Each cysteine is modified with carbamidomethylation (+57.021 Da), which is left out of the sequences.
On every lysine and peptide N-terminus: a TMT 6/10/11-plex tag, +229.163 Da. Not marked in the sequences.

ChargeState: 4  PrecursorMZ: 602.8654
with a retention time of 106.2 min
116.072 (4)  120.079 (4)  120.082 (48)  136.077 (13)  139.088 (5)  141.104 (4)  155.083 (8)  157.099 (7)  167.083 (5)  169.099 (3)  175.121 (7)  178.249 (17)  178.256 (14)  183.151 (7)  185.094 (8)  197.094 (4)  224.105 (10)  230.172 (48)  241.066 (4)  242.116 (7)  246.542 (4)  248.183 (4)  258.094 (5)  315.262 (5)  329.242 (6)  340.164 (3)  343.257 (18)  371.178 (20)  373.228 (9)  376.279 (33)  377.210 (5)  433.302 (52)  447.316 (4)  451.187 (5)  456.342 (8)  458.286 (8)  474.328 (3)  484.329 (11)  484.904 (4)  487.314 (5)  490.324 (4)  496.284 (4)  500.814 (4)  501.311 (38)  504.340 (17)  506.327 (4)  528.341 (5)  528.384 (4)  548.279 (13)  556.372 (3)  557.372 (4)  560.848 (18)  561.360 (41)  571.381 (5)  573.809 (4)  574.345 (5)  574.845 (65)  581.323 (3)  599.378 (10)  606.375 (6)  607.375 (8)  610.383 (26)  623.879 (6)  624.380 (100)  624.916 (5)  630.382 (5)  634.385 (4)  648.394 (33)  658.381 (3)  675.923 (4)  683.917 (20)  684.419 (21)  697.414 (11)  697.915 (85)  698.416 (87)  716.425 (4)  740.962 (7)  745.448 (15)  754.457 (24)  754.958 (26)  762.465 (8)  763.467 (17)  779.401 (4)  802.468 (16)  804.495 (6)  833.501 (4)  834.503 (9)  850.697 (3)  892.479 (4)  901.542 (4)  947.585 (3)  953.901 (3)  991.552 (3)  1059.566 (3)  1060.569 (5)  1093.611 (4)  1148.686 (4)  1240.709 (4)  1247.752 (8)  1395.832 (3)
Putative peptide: IDKGEFVFLVGPSGAGK
Certainty: very strong, 99%
Also possible: none found
Calculated monoisotopic mass: 2407.4084 Da | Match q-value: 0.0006 | Taxon: Desulfitobacterium hafniense | Stretches of unproven order: K3-E5
Fragment annotation: y1 = 376.279, y2 = 433.302, y3 = 504.340, y4 = 561.360, y5 = 648.394, y6 = 745.448, y6^2 = 373.228, y7 = 802.468, y8 = 901.542, b1 = 343.257, b2 = 458.286, b5^2 = 501.311, b6 = 1148.686, b6^2 = 574.845, b7 = 1247.752, b7^2 = 624.380, b8^2 = 697.915, b9^2 = 754.457, y3-NH3 = 487.314, y5-H2O = 630.382, a1 = 315.262, int GP = 155.083, int VG = 157.099, int PS-H2O = 167.083, int PS = 185.094, int GPS-H2O = 224.105, int GPS = 242.116, immonium F = 120.082, intact tag = 230.172, b8^2+i = 698.416, b9^2+i = 754.958

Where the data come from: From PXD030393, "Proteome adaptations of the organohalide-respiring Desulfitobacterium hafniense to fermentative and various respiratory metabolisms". Biological source: Desulfitobacterium hafniense DCB-2. Recorded for this sample: strain: DCB-2; material: cells; extract: OFF-Gel peptide fraction; fraction: 07. Digestion was done with trypsin. Fragment spectra were generated by HCD and measured on Orbitrap Fusion Lumos.